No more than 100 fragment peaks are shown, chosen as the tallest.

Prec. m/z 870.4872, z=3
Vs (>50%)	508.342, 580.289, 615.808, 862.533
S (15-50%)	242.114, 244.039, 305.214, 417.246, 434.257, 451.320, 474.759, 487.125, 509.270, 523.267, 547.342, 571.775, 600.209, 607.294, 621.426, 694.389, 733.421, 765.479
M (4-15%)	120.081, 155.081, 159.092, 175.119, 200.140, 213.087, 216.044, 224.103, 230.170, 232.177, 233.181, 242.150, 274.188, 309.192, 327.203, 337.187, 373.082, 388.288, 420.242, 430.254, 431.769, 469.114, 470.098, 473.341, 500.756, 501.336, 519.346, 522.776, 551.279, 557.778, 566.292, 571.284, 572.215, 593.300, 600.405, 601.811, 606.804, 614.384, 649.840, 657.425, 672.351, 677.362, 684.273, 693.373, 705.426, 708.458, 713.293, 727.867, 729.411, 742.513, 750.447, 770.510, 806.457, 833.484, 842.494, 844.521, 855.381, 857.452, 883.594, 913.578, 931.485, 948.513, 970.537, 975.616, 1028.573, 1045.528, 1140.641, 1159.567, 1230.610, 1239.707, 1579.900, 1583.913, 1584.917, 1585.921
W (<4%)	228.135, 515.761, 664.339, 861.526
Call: (+304.21)-ELWM(+15.99)DNNALQVLPGSIGK(+304.21) (0.90)
Elemental formula: C104[13C]14H191N25[15N]4O34S
Monoisotopic mass: 2608.4180 Da
Precursor error: +8.3 ppm
Fragment matches: 862.533 = y6+, 508.342 = y2+, 547.342 = b2+, 451.320 = y1+, 434.257 = b1+, 733.421 = b3+, 305.214 = tag ion, 765.479 = y5+, 621.426 = y3+, 242.114 = internal PGS, 708.458 = y4+, 224.103 = internal PGS-H2O, 975.616 = y7+, 431.769 = y6++, 931.485 = b5-CH4SO+, 1045.528 = b6-CH4SO+, 159.092 = Imm-W, 844.521 = y6-H2O+, 1230.610 = b8-CH4SO+, 519.346 = a2+, 1159.567 = b7-CH4SO+, 705.426 = a3+

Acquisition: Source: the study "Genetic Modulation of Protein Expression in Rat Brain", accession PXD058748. Sample organism: Rattus norvegicus. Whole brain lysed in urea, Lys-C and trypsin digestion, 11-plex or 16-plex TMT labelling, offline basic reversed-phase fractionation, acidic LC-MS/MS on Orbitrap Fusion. The sample: material: whole brain. Digested with trypsin. MS instrument: Orbitrap Fusion | fragmentation: HCD.